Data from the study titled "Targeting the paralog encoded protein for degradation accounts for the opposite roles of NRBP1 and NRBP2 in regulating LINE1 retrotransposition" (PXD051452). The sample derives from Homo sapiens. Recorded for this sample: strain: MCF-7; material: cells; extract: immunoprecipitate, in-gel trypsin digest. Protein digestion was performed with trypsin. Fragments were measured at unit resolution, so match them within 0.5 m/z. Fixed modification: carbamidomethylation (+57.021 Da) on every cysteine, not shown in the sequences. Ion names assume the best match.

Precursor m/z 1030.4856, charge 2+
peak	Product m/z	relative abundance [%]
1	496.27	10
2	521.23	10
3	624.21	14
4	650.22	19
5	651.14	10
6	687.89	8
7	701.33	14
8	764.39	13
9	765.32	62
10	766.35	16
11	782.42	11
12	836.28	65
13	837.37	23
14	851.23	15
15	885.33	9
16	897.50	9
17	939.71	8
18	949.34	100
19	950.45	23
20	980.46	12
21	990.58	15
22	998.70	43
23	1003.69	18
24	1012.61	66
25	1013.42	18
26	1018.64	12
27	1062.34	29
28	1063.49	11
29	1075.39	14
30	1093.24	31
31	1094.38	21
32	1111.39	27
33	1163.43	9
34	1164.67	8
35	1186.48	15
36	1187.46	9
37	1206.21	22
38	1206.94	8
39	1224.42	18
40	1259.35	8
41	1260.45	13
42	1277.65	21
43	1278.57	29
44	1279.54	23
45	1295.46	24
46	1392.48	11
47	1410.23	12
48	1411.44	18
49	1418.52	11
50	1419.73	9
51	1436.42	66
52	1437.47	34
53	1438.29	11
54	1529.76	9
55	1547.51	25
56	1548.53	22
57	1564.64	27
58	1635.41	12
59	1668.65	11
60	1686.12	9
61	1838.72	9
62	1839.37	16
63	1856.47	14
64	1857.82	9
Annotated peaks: 521.23 = y(5) | 650.22 = y(6) +E | 765.32 = y(7) +D | 836.28 = y(8) +A | 949.34 = y(9) +L | 1062.34 = y(10) +I | 1163.43 = y(11) +T | 1278.57 = y(12) +D | 1436.42 = y(14) +GT | 1564.64 = y(15) +Q | 496.27 = b(4) | 624.21 = b(5) +Q | 782.42 = b(7) +GT | 897.50 = b(8) +D | 1111.39 = b(10) +TI | 1224.42 = b(11) +L | 1295.46 = b(12) +A | 1260.45 = y(12)-H2O | 1418.52 = y(14)-H2O | 764.39 = b(7)-H2O | 1277.65 = b(12)-H2O | 1392.48 = b(13)-H2O | 1668.65 = b(15)-H2O | 1838.72 = b(17)-H2O | 651.14 = y(6) iso1 | 766.35 = y(7) iso1 | 837.37 = y(8) iso1 | 950.45 = y(9) iso1 | 1063.49 = y(10) iso1 | 1279.54 = y(12) iso1 | 1437.47 = y(14) iso1
Best hit: FSW[Trp->Kynurenin]AQGTDTILADEM[Oxidation]GLGK (probable, 85%)
Chemical formula: C89H138N22O32S; Calculated mass: 2058.9568 Da; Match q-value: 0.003; Order not fixed by the main ion series: F1-A4, G6-T7, M15-K19